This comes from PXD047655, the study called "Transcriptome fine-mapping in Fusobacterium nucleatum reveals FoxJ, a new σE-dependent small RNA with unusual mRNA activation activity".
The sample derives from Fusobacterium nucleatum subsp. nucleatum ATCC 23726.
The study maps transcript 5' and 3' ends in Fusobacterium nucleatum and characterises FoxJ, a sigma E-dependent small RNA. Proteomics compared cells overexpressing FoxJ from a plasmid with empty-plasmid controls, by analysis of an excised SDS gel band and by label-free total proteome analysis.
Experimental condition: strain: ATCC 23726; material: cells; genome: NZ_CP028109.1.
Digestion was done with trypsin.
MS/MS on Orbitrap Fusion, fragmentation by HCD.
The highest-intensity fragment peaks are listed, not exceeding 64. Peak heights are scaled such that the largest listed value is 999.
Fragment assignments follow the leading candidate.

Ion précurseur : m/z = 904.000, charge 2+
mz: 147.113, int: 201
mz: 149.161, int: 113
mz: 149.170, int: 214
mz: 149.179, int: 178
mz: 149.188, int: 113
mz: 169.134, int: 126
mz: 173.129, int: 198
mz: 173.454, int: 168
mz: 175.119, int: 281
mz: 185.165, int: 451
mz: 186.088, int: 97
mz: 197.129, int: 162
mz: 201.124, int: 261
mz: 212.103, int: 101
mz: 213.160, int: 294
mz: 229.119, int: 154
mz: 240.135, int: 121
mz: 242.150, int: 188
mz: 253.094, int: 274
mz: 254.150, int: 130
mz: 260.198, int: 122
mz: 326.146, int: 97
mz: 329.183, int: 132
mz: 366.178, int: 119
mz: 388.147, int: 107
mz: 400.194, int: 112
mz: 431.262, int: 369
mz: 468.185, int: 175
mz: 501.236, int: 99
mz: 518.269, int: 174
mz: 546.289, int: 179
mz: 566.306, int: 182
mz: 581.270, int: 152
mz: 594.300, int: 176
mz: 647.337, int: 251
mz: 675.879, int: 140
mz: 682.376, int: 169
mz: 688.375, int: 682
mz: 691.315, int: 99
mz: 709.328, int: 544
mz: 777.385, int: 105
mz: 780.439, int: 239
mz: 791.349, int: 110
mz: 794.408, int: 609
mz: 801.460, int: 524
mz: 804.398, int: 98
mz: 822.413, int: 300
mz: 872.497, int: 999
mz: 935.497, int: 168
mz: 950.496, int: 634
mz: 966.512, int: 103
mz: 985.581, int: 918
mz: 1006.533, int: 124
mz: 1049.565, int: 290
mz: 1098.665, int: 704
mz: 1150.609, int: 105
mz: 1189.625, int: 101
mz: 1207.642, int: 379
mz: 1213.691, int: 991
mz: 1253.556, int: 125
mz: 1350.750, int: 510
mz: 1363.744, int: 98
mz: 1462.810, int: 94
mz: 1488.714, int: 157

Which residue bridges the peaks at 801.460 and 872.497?
The separation is 71.037, consistent with alanine (A) at residue mass 71.037.

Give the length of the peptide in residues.
Residues: 17.

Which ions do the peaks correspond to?
175.119,y1
518.269,y4
688.375,y6
801.460,y7
872.497,y8
985.581,y9
1098.665,y10
1213.691,y11
1350.750,y12
675.879,y12++
242.150,b3
329.183,b4
594.300,b6
709.328,b7
822.413,b8
935.497,b9
1006.533,b10
400.194,y3-NH3
691.315,b7-H2O
804.398,b8-H2O
566.306,a6
173.129,int. IS-CO
201.124,int. IS
229.119,int. DI
253.094,int. HD
366.178,int. HDI
468.185,int. SQHD

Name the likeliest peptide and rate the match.
AGISQHDIIALGITNQR
Probability correct: 99%

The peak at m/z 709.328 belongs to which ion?
The ion b7 gives the peak at m/z 709.328; it corresponds to the first 7 residues (AGISQHD), charge 1+.